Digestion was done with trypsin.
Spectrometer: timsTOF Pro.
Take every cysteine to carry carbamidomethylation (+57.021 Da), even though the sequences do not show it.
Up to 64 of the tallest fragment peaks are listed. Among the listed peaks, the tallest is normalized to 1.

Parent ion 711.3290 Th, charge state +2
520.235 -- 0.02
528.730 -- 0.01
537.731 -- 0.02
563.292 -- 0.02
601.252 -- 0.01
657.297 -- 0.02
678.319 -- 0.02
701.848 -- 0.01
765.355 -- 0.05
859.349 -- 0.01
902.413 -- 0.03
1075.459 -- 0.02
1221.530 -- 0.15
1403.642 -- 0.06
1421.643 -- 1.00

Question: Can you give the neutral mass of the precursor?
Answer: 1420.643 Da. Working: subtract the proton mass 1.00728 from the m/z, then multiply by 2.

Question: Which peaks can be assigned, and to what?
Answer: [(563.292, "y5"), (678.319, "y6"), (765.355, "y7"), (902.413, "y8"), (537.731, "y10++"), (1221.530, "y11"), (520.235, "b5"), (657.297, "b6"), (859.349, "b8"), (528.730, "y10-H2O++"), (1421.643, "precursor")]

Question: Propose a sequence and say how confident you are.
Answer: SIFGDHSDVMSAR
Reliability: secure, 99%

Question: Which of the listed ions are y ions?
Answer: y5, y6, y7, y8, y10 and y11.

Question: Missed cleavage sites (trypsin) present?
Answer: Missed sites: 0.